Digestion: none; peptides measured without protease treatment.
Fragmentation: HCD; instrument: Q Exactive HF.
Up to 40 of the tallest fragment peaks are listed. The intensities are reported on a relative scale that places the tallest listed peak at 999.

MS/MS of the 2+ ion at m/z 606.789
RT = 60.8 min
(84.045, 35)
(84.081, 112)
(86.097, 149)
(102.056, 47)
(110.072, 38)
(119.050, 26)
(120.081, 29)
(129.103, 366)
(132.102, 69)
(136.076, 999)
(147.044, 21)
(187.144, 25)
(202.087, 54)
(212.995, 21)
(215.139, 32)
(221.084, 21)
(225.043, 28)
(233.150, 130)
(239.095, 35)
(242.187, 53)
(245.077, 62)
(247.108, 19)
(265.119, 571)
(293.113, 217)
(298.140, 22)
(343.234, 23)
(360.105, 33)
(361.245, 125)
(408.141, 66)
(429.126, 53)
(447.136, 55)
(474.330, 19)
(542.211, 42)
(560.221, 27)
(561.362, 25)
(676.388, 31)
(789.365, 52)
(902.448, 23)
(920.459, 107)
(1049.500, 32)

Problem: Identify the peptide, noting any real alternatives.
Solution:
1. YEDEDSLKTL, 0.99

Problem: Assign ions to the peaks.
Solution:
- y1, 132.102
- y2, 233.150
- y3, 361.245
- y4, 474.330
- y5, 561.362
- y6, 676.388
- y8, 920.459
- y9, 1049.500
- b2, 293.113
- b3, 408.141
- y2-H2O, 215.139
- y3-H2O, 343.234
- y8-H2O, 902.448
- a2, 265.119
- int. LK, 242.187
- int. ED, 245.077
- int. DED, 360.105
- int. DEDS, 447.136
- immonium E-H2O, 84.045
- immonium K-NH3, 84.081
- immonium L/I, 86.097
- immonium E, 102.056
- immonium Y, 136.076

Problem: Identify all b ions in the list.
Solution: b2 and b3.

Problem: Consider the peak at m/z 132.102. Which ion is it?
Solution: You are looking at y1 at m/z 132.102, which corresponds to the last residue (L), charge 1+.